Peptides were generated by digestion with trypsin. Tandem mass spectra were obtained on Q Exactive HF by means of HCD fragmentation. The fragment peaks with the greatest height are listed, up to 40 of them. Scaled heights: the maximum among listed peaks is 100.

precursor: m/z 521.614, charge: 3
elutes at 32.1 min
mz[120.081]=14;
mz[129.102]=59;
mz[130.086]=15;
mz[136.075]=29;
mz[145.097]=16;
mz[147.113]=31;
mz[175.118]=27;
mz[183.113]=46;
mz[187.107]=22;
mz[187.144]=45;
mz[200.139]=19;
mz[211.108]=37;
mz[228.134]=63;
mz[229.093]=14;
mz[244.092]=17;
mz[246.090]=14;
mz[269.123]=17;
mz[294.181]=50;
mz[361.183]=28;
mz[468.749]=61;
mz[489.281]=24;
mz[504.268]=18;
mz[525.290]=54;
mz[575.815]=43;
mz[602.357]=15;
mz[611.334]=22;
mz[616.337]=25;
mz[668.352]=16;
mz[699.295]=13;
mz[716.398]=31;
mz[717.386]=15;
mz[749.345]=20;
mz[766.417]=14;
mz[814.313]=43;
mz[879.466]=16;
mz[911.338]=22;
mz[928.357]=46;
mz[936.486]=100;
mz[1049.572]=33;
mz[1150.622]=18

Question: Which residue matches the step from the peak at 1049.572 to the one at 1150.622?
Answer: The gap comes to 101.050. The residue that fits is threonine (T), residue mass 101.048.

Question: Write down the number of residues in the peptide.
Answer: It has 14 residues.

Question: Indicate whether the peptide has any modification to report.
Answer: The answer is no.

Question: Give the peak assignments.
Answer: y1 at 175.118; y3 at 361.183; y4 at 489.281; y5 at 602.357; y6 at 716.398; y7 at 879.466; y8 at 936.486; y8 2+ at 468.749; y9 at 1049.572; y9 2+ at 525.290; y10 at 1150.622; y10 2+ at 575.815; y11 2+ at 611.334; y12 2+ at 668.352; b2 at 228.134; b2-NH3 at 211.108; a2 at 200.139; int. NN at 229.093; immonium Y at 136.075

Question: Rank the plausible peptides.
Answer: LNNATLGYNLKGER
Estimated probability: 99%